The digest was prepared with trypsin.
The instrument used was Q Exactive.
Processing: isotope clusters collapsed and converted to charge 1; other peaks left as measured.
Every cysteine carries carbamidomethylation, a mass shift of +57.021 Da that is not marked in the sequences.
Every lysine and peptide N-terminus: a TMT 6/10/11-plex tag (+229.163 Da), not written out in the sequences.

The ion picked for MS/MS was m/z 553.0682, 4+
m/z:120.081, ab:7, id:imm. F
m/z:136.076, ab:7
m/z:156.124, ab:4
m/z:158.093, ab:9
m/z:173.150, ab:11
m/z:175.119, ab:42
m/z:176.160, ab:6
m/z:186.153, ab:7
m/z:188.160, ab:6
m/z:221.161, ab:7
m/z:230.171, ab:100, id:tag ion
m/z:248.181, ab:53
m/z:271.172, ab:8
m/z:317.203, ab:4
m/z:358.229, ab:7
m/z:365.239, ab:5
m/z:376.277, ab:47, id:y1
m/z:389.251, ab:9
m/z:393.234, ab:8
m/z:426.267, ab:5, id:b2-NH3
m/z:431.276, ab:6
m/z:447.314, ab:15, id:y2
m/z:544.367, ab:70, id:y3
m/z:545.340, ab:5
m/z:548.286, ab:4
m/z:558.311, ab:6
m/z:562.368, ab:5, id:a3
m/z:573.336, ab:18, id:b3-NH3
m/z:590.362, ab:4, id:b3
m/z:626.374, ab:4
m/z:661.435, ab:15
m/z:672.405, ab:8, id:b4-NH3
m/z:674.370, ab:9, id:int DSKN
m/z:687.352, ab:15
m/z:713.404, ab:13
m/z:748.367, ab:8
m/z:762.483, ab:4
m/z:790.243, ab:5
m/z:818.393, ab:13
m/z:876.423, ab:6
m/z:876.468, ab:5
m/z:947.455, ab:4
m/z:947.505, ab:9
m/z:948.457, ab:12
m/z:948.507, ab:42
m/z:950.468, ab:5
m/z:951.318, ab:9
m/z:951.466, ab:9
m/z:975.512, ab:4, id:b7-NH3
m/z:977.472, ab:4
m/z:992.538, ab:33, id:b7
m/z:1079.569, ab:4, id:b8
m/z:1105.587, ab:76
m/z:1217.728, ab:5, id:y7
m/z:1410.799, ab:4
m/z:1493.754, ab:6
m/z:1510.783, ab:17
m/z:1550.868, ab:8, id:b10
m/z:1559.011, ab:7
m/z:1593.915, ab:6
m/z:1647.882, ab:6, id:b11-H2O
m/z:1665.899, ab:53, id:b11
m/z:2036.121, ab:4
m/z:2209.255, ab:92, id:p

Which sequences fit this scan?
RGFVTSDSKNDPAK
Confidence: 99%
Lower-ranked matches: none

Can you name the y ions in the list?
y1, y2, y3 and y7.